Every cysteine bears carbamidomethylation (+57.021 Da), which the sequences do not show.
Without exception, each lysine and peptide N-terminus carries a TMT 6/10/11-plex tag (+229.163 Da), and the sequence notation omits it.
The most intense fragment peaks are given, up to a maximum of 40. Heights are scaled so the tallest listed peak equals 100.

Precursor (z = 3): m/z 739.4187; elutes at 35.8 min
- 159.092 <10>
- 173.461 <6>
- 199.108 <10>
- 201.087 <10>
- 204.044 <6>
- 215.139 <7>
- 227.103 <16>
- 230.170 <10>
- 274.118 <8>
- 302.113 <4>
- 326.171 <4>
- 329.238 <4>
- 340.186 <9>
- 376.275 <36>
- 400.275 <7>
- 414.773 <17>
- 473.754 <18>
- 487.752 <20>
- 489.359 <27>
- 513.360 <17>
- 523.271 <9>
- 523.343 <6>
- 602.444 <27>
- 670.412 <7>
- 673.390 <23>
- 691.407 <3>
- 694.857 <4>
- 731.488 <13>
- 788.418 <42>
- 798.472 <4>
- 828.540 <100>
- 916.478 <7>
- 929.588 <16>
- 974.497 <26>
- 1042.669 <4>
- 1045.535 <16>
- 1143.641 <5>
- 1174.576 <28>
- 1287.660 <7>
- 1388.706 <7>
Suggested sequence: VALCN[Deamidated]WAELTPELLK
Match confidence: 99%
PTMs: deamidation on N5
Chemical formula: C96[13C]8H168N20[15N]2O28S
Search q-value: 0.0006
Protein: Ropporin-1B (ROPN1B, Q9BZX4)
Protein positions: 59-73
Order not shown by the fragments: none
Fragment matches: imm(W) (159.09); internal TP (199.11); internal AE (201.09); internal LT (215.14); internal PE (227.10); cleaved tag (230.17); internal N[Deamidated]W-CO (274.12); internal N[Deamidated]W (302.11); b1+ (329.24); internal PEL (340.19); y1+ (376.28); b2+ (400.28); y5++ (414.77); y2+ (489.36); b3+ (513.36); y3+ (602.44); b4+ (673.39); y4+ (731.49); b5+ (788.42); y5+ (828.54); y6+ (929.59); b6+ (974.50); y7+ (1042.67); b7+ (1045.54); b8+ (1174.58); b9+ (1287.66); b10+ (1388.71)

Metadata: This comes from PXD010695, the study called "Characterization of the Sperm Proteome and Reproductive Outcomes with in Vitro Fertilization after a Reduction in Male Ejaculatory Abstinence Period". The biological source of the sample is Homo sapiens. Sample details: material: sperm from semen; clinical group: normal. Enzymatic digestion was performed using trypsin. The fragmentation method was HCD, and the measurements were made on Orbitrap Fusion.